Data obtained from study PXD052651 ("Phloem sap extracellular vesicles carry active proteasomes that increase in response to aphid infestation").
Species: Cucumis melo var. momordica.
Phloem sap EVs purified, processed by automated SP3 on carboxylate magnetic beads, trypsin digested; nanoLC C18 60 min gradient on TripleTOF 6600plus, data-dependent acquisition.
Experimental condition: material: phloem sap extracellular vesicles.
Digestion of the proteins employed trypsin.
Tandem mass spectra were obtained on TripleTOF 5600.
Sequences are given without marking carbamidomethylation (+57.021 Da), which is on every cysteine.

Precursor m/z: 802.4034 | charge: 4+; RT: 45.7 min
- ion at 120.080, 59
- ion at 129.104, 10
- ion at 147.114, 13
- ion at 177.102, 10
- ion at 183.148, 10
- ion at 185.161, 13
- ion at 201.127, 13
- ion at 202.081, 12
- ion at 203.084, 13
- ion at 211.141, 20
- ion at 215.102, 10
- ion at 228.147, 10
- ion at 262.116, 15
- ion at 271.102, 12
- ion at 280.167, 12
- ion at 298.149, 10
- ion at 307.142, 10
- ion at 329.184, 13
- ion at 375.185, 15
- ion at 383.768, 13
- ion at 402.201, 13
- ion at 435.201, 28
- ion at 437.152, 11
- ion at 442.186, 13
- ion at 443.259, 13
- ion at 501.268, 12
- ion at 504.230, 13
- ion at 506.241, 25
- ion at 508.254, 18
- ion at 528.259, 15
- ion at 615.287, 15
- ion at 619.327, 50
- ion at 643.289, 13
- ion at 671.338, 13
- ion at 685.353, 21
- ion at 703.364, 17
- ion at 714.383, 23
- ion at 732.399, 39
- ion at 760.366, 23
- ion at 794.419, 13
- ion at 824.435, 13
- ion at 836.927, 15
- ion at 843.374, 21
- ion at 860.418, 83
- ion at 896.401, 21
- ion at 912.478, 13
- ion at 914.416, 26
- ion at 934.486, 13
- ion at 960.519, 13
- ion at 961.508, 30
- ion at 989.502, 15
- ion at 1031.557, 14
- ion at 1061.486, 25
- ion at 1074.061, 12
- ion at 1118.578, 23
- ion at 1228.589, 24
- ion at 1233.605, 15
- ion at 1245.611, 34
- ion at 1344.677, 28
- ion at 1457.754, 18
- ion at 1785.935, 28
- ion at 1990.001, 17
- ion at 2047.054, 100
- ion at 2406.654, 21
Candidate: LVDTNGAGDAFVGGFLSQLVQEKPIEDCVK
Probability: 0.90
Not ruled out: none
Modified residues: only the fixed ones
Molecular formula: C141H224N36O47S
Mass error: -3.7 ppm
Matched intensity: 42%
Stretches of unproven order: L1-A7, G8-D9, G14-F15, S17-Q18, Q21-K23, P24-V29
Annotated peaks:
- 147.114: y1
- 860.418: y7
- 1245.611: y10
- 1344.677: y11
- 1457.754: y12
- 836.927: y14^2
- 1785.935: y15
- 1990.001: y17
- 2047.054: y18
- 671.338: b7
- 843.374: b9
- 914.416: b10
- 1061.486: b11
- 1228.589: y10-NH3
- 896.401: b10-H2O
- 215.102: int. VD
- 262.116: int. GGF
- 120.080: F immonium